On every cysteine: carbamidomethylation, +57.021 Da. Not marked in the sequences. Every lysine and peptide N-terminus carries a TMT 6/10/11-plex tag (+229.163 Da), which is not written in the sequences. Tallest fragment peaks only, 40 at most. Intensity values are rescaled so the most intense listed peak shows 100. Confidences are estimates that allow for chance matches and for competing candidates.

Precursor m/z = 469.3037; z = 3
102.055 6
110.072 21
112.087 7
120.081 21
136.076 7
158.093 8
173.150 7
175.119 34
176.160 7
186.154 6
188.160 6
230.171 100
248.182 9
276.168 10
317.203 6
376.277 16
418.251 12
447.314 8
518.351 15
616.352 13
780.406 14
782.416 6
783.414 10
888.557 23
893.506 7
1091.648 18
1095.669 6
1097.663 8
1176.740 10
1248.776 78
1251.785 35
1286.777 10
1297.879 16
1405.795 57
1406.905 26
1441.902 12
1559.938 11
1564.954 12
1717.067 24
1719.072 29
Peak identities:
- 230.171: tag ion
- 317.203: b_1
- 376.277: y_1
- 447.314: y_2
- 518.351: y_3
- 616.352: y_4-NH3
- 888.557: b_4
Leading candidate: SVKDAAK (0.90)
Chemical formula: C54[13C]12H115N12[15N]3O17
Theoretical neutral mass: 1404.8909 Da
Precursor error: -1.2 ppm
Explained intensity: 25%
Cleavages seen: 4 of 6
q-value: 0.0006
Protein match: Charged multivesicular body protein 3 (CHMP3, Q9Y3E7)
Organism: Homo sapiens
Observed mass: 1404.889 Da
Stretches of unproven order: V2-D4

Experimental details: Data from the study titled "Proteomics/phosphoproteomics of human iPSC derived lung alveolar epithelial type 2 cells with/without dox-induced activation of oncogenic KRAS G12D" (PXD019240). The specimen is from Homo sapiens. Conditions of this sample: strain: iPSC line with NKX2-1 GFP and SFTPC tdTomato reporters; material: iPSC-derived alveolar epithelial type 2 cells; genotype: doxycycline-inducible KRAS G12D in AAVS1; extract: whole proteome; tmt mix: doxycycline vs vehicle. Proteolysis was carried out with trypsin. MS used: Q Exactive HF-X. Charge deconvolution was applied to those fragments whose charge was readable.